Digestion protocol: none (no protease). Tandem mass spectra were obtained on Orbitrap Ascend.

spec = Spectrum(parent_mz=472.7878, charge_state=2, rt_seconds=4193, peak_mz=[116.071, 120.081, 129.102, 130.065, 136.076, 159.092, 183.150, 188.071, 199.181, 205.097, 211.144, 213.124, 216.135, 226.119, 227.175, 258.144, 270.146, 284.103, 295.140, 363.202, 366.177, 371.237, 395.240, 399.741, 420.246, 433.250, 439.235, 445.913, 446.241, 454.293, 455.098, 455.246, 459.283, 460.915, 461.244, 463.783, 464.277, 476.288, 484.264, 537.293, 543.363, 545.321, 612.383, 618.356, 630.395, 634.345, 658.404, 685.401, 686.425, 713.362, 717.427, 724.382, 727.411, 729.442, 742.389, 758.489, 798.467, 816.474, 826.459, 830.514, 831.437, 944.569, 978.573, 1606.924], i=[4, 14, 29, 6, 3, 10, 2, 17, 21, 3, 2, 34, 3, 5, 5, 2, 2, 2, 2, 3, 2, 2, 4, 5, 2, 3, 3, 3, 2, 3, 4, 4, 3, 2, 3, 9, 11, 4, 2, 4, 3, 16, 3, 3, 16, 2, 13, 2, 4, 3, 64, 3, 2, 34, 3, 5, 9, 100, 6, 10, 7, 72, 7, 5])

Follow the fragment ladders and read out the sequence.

From precursor m/z 472.7878 and charge 2+, the neutral mass comes to 943.561 Da.

The y ions, taken from the C-terminus, build up from water plus a proton (19.018):
y1 205.097: +186.079 = W
y 545.321: +340.224 = an unresolved gap
y 658.404: +113.083 = L/I
y 729.442: +71.038 = A
y 816.474: +87.032 = S
From the last y ion to the intact peptide (MH+): 128.09 = K

What the steps support is KSAL(340.224 Da)W; they leave the rest open. Any L could be I.

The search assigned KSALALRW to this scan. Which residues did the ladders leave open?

ALR weighs 340.222, for the gap of 340.224.
Calculated mass 943.560 Da; observed 943.561 Da.

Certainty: 99%
Ion assignments: 159.092 = Imm-W; 205.097 = y1; 216.135 = b2; 270.146 = b3-NH3; 463.783 = precursor-H2O²⁺; 464.277 = precursor-NH3²⁺; 545.321 = y4; 658.404 = y5; 729.442 = y6; 798.467 = y7-H2O; 816.474 = y7; 944.569 = precursor